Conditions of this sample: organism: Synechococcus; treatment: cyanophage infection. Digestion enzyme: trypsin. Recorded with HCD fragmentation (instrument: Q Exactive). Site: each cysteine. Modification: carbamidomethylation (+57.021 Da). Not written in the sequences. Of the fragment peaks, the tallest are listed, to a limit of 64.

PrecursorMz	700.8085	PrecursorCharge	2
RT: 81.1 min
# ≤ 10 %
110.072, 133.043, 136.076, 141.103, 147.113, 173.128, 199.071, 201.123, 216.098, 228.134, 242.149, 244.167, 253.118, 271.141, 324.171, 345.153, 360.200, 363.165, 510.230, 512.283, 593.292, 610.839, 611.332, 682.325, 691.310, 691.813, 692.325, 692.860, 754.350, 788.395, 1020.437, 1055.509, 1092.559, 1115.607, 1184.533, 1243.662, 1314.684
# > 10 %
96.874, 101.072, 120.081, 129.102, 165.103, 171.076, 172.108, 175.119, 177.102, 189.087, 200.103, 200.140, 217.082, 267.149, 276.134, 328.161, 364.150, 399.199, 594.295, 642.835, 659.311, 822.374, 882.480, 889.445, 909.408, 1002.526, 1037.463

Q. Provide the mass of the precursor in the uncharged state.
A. 1399.602 Da, the result of (m/z minus 1.00728) times 2.

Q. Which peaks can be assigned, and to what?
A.
175.119 → y1 +R
360.200 → y3 +NA
659.311 → y6 +PSD
822.374 → y7 +Y
909.408 → y8 +S
1037.463 → y9 +Q
1184.533 → y10 +F
217.082 → b2 +SE
364.150 → b3 +F
1020.437 → y9-NH3
510.230 → y9-H2O++
199.071 → b2-H2O
189.087 → a2
216.098 → int. QS
276.134 → int. FQ
345.153 → int. FQS-H2O
363.165 → int. FQS
101.072 → imm(Q)
120.081 → imm(F)
136.076 → imm(Y)

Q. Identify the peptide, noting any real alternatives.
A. SEFQSYPSDNAR (99%)

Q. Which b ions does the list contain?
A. b2 and b3.

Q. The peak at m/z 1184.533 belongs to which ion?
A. Peak m/z 1184.533 -> y10: the last 10 residues (FQSYPSDNAR), charge 1+.

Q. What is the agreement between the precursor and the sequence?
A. The mass error is +1.4 ppm, as the calculated m/z is 700.8075.